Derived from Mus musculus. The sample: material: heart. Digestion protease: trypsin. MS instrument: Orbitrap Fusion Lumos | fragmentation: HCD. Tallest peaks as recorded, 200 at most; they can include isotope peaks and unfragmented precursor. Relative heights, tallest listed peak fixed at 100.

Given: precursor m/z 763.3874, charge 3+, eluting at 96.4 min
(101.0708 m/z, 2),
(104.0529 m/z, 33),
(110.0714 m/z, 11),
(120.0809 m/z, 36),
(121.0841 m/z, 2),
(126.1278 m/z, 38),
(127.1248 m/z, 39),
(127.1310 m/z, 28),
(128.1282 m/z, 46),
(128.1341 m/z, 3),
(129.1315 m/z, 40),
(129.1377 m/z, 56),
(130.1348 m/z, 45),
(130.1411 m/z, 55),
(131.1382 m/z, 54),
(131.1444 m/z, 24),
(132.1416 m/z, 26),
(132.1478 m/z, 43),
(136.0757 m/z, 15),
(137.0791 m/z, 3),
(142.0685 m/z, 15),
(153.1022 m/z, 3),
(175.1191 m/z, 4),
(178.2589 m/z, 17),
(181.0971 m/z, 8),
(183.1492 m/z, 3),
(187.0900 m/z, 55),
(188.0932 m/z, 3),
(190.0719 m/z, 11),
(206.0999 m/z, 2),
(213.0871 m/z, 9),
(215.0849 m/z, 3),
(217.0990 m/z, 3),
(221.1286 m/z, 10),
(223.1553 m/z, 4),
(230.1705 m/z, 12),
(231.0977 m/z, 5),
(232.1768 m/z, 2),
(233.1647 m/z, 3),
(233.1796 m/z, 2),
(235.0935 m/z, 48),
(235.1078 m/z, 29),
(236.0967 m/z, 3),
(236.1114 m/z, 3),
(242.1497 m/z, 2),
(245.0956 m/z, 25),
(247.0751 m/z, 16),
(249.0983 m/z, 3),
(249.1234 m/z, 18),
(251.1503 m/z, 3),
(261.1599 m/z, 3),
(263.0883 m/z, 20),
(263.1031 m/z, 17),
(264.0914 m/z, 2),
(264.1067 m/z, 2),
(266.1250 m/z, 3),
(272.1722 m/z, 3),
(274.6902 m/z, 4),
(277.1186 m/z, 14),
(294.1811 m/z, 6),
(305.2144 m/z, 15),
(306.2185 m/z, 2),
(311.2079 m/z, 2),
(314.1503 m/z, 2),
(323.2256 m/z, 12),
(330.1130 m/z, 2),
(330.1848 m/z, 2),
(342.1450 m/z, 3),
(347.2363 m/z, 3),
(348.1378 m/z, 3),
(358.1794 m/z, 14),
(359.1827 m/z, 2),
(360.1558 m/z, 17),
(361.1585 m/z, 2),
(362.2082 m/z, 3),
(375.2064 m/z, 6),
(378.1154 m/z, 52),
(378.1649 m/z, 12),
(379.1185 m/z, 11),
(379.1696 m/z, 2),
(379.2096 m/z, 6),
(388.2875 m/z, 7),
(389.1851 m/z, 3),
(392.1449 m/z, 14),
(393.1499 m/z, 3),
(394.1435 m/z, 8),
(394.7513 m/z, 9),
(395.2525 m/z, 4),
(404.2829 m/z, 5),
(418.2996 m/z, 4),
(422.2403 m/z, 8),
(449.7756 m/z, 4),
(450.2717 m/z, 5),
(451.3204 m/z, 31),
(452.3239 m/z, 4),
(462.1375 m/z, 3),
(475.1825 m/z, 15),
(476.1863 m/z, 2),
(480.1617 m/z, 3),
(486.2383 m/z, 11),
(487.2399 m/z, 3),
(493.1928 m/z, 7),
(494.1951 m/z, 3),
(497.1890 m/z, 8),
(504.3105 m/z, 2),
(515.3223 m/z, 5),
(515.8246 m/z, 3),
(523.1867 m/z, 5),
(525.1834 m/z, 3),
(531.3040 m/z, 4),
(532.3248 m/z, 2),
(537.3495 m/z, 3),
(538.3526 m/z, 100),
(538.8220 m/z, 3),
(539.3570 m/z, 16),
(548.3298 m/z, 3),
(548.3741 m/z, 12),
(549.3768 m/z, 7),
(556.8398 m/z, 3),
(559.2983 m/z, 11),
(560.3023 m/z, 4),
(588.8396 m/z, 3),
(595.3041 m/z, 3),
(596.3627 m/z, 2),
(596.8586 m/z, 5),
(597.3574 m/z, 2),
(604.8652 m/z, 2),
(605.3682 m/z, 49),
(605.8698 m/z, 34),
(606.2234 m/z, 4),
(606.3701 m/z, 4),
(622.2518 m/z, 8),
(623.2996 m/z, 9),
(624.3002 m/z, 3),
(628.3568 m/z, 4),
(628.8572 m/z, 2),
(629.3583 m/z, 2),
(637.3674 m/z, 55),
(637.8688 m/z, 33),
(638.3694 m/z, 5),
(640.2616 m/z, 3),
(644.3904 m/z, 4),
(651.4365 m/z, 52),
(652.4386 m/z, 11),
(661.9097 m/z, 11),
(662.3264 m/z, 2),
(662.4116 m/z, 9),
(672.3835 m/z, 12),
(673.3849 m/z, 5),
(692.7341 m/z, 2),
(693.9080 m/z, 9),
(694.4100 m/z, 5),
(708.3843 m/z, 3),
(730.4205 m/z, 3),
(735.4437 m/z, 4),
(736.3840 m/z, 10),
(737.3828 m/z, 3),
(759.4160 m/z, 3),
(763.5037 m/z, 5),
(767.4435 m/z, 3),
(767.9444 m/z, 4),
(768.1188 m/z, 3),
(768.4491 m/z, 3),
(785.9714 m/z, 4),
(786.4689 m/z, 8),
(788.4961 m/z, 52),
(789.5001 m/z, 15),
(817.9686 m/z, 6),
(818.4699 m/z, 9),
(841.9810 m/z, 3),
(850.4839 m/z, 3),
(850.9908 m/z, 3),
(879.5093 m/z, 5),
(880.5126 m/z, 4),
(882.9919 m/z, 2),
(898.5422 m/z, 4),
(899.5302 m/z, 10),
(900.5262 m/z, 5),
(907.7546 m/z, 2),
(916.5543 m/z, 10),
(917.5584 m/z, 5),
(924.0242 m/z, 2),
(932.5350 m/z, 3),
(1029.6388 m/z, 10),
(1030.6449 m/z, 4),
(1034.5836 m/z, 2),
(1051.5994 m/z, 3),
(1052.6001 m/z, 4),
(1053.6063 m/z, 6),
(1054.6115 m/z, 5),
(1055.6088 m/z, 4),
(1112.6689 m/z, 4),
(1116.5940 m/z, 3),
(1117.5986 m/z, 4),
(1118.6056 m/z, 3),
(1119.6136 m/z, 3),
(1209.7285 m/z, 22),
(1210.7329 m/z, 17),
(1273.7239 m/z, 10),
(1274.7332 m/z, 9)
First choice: MMDFETFLPM(ox)LQHISK(tmtpro)
Conf.: 0.90
Could also be: MMDFETFLP(ox)MLQHISK(tmtpro) (prob. 0.05)
Positional isomers that this scan does not fully resolve.
Modifications: oxidation on M10 and a TMTpro tag on K16
Elemental formula: C97[13C]7H163N21[15N]2O28S3
Theoretical neutral mass: 2287.1376 Da
Precursor mass error: +1.2 ppm
Share of listed intensity explained: 80%
Protein: Myosin light chain 3 (Myl3, P09542)
Location: 117-132
Organism: Mus musculus
Order not shown by the fragments: none
What each peak is (top candidate):
451.32,y1
538.35,y2
651.44,y3
788.50,y4
394.75,y4++
916.55,y5
1029.64,y6
515.32,y6++
588.84,y7++
1273.72,y8
637.37,y8++
693.91,y9++
767.44,y10++
817.97,y11++
263.09,b2
378.12,b3
525.18,b4
898.54,y5-H2O
899.53,y5-NH3
449.78,y5-H2O++
450.27,y5-NH3++
1112.67,y7-CH4SO
556.84,y7-CH4SO++
1209.73,y8-CH4SO
605.37,y8-CH4SO++
628.36,y8-H2O++
661.91,y9-CH4SO++
735.44,y10-CH4SO++
785.97,y11-CH4SO++
235.09,a2
497.19,a4
213.09,int ET-H2O
217.10,int PM(ox)-CO
221.13,int TF-CO
223.16,int HI-CO
231.10,int ET
233.16,int FL-CO
235.11,int DF-CO
242.15,int LQ
245.10,int PM(ox)
247.08,int MD
249.12,int TF
251.15,int HI
261.16,int FL
263.10,int DF
266.13,int QH
277.12,int FE
358.18,int LPM(ox)
360.16,int FET-H2O
362.21,int TFL
378.16,int FET
379.21,int LQH
389.19,int M(ox)LQ
392.14,int DFE
394.14,int MDF
486.24,int PM(ox)LQ
493.19,int DFET
523.19,int MDFE
623.30,int PM(ox)LQH
736.38,int PM(ox)LQHI
101.07,immonium Q
104.05,immonium M
110.07,immonium H
120.08,immonium F
305.21,intact tag
126.13,tag reporter
127.12,tag reporter
127.13,tag reporter
128.13,tag reporter
128.13,tag reporter
129.13,tag reporter
129.14,tag reporter
130.13,tag reporter
130.14,tag reporter
131.14,tag reporter
131.14,tag reporter
132.14,tag reporter
132.15,tag reporter
121.08,immonium F iso1
236.10,a2 iso1
236.11,int DF-CO iso1
264.09,b2 iso1
264.11,int DF iso1
306.22,intact tag iso1
359.18,int LPM(ox) iso1
361.16,int FET-H2O iso1
379.12,b3 iso1
379.17,int FET iso1
393.15,int DFE iso1
395.25,y4++ iso1
452.32,y1 iso1
487.24,int PM(ox)LQ iso1
494.20,int DFET iso1
515.82,y6++ iso1
539.36,y2 iso1
605.87,y8-CH4SO++ iso1
606.37,y8-CH4SO++ iso2
624.30,int PM(ox)LQH iso1
628.86,y8-H2O++ iso1
629.36,y8-H2O++ iso2
637.87,y8++ iso1
638.37,y8++ iso2
652.44,y3 iso1
662.41,y9-CH4SO++ iso1
694.41,y9++ iso1
737.38,int PM(ox)LQHI iso1
767.94,y10++ iso1
768.45,y10++ iso2
786.47,y11-CH4SO++ iso1
789.50,y4 iso1
818.47,y11++ iso1
900.53,y5-NH3 iso1
917.56,y5 iso1
1030.64,y6 iso1
1210.73,y8-CH4SO iso1
1274.73,y8 iso1